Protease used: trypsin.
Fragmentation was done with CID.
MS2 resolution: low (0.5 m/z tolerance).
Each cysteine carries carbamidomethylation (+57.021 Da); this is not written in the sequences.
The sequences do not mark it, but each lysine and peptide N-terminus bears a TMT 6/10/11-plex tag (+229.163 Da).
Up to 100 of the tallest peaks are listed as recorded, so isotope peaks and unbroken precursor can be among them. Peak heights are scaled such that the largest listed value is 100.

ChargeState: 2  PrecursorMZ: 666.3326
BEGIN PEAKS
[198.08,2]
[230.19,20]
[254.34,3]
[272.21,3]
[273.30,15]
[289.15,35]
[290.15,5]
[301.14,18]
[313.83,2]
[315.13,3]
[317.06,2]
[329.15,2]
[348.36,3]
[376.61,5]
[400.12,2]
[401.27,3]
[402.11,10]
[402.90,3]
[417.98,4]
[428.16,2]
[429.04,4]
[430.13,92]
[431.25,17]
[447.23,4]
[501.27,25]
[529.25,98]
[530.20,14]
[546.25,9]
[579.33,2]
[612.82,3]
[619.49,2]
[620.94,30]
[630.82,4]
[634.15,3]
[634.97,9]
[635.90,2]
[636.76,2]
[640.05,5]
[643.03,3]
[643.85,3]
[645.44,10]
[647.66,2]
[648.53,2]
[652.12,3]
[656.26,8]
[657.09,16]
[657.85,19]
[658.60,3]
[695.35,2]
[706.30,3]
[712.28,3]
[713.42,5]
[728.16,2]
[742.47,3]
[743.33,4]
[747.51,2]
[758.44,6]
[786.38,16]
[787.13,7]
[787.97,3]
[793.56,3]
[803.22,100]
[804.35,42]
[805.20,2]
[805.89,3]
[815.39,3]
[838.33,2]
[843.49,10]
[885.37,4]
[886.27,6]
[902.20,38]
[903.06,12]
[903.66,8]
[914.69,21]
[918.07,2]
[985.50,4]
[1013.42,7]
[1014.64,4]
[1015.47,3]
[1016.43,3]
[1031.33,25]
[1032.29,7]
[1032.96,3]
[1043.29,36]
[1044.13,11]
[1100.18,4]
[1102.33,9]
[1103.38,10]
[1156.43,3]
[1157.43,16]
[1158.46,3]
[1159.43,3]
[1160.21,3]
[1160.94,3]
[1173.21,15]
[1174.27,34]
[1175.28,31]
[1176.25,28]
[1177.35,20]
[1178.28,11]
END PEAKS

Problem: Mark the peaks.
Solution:
y3 +GGR 289.15
y6 +GAE 546.25
y8 +PC 803.22
y9 +V 902.20
y10 +E 1031.33
b1 +A 301.14
b2 +E 430.13
b3 +V 529.25
b5 +PC 786.38
b8 +GAE 1043.29
b10 +GG 1157.43
y4-H2O 400.12
y9-NH3 885.37
y10-H2O 1013.42
a2 402.11
a3 501.27
p-H2O^2+ 657.09
b2 13C 431.25
b3 13C 530.20
y8 13C 804.35
y9 13C 903.06
y10 13C 1032.29
b8 13C 1044.13
b10 13C 1158.46

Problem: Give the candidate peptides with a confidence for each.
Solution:
1) AEVPCGAEGGR	firm

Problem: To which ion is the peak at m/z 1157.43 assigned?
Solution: The signal at m/z 1157.43 corresponds to b10, namely the first 10 residues (AEVPCGAEGG), charge 1+.

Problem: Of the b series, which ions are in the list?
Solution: b1, b2, b3, b5, b8 and b10.

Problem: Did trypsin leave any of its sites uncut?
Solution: No.